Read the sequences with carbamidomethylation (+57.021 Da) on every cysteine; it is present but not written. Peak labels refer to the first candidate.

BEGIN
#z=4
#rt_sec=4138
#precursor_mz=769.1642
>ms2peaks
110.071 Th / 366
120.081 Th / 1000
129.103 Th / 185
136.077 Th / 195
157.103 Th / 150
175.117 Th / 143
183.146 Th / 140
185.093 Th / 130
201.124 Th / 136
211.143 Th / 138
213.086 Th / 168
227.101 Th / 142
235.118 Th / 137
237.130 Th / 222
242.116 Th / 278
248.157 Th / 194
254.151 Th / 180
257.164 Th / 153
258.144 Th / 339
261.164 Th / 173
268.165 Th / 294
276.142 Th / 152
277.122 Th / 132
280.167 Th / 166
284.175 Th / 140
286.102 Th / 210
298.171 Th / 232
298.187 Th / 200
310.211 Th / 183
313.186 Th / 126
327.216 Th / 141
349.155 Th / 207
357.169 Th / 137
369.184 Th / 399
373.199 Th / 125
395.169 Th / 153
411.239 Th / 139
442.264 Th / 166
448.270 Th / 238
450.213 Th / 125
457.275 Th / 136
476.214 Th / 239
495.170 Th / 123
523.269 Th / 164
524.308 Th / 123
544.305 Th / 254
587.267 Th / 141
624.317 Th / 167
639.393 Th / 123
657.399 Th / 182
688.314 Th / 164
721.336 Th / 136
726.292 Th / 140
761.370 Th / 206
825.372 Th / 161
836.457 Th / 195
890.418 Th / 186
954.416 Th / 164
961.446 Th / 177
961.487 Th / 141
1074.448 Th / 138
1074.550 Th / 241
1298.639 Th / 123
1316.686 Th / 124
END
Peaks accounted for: 110.071 -> H immonium, 120.081 -> F immonium, 175.117 -> y1+, 185.093 -> b2+, 280.167 -> b3-H2O+, 298.171 -> b3+, 310.211 -> internal PLV, 313.186 -> internal QLA, 457.275 -> internal PLVF, 523.269 -> y5-CH4SO+, 544.305 -> b5+, 587.267 -> y5+, 624.317 -> y6-CH4SO+, 657.399 -> b6+, 688.314 -> y6+, 761.370 -> y7-CH4SO+, 825.372 -> y7+, 890.418 -> y8-CH4SO+, 954.416 -> y8+, 961.446 -> y9-CH4SO+
Leading candidate: SPLVFILSPGVDPTSALLQLAEHTGM[Oxidation]AHR (confidence 0.90)
Modifications: oxidation on M26
Elemental formula: C137H221N37O41S
Matched intensity: 37%
Cleavages seen: 9 of 28
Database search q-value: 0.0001
Species: Mus musculus
Order not shown by the fragments: S1-P2, V4-F5, L7-A21, G25-H28

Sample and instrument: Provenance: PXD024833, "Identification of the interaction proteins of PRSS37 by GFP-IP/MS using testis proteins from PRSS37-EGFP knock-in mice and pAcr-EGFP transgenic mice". Organism of origin: Mus musculus. Conditions of this sample: material: testis; genotype: PRSS37-EGFP knock-in heterozygous; extract: anti-GFP immunoprecipitation. Proteins were subjected to digestion with trypsin. The data come from TripleTOF 5600.